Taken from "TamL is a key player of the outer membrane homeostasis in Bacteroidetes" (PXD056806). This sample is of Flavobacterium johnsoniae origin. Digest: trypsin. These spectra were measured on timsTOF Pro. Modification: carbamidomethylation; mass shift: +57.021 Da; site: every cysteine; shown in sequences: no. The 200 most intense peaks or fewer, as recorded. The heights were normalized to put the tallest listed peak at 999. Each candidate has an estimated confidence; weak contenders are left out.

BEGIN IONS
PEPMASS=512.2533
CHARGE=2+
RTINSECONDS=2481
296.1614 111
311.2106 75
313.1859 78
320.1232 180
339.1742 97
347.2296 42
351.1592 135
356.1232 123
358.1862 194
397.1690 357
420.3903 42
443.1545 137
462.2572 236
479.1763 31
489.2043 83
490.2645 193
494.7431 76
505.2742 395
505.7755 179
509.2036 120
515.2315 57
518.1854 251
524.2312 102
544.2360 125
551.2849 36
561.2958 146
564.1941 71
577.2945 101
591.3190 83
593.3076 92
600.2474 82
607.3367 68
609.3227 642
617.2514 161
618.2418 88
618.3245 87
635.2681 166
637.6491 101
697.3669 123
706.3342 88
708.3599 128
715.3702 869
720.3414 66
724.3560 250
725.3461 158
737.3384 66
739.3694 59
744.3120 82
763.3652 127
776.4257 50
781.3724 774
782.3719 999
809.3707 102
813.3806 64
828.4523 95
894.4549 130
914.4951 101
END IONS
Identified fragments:
y3+ +TVK	347.2296
y4+ +D	462.2572
y5+ +F	609.3227
y6+ +D	724.3560
y7+ +G	781.3724
y8+ +L	894.4549
y5-H2O+	591.3190
y5-H2O++	296.1614
y6-H2O+	706.3342
y7-H2O+	763.3652
b4-H2O+	397.1690
b5-H2O+	544.2360
internal GDF	320.1232
internal DFDT	479.1763
Possible identities:
- ELGDFDTVK [almost certain]
Mods: none
Monoisotopic mass: 1022.4920 Da
Precursor mass error: +0.0 ppm
Bond coverage: 6 of 8
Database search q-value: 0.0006
Protein match: Putative auto-transporter adhesin, head GIN domain (SAMN05444388_101928, A0A1M5HMU5)
Residues: 23-31
Species: Flavobacterium johnsoniae
Residues whose order the peaks leave open: T7-K9